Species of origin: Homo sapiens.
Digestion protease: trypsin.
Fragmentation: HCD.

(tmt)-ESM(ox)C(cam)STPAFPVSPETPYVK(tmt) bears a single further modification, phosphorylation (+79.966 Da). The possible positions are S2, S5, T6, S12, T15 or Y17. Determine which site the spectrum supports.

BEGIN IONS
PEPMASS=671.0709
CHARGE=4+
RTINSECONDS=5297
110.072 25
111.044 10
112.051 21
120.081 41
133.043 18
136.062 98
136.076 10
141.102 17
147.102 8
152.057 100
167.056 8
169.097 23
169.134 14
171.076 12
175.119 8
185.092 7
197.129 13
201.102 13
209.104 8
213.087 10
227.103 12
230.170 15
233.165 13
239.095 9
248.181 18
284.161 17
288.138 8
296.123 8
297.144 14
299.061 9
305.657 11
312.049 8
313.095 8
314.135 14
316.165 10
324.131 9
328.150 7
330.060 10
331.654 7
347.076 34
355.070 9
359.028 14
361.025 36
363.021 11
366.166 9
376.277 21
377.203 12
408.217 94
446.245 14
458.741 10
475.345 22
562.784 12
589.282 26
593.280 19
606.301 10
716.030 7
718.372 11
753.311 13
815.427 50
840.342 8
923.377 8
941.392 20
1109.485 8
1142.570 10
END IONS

Modification site Y17, peptide (tmt)-ESM(ox)C(cam)STPAFPVSPETPY(ph)VK(tmt). Supporting ion data: y4++ at 408.217, y3 at 718.372 and y4 at 815.427. Fit: Y17, not T15. There is a fit between y4++ at 408.217, y3 at 718.372 and y4 at 815.427 and Y17, and none between y4++ at 408.217, y3 at 718.372 and y4 at 815.427 and S12. On the basis of y4++ at 408.217, y4 at 815.427 and b6 at 941.392, the site that fits is Y17, not T6.

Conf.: 0.99
Peak assignments: 120.081 [Imm-F], 133.043 [Imm-C(cam)], 136.076 [Imm-Y], 230.170 [tag ion], 284.161 [int. PVS], 296.123 [int. SPE-H2O], 314.135 [int. SPE], 316.165 [int. PAF], 328.150 [int. PET], 376.277 [y1], 408.217 [y4++], 446.245 [b2], 458.741 [y5++], 475.345 [y2], 562.784 [y7-H2O++], 593.280 [b3], 606.301 [y8-H2O++], 718.372 [y3], 753.311 [b4], 815.427 [y4], 840.342 [b5], 923.377 [b6-H2O], 941.392 [b6], 1109.485 [b8], 1142.570 [y7]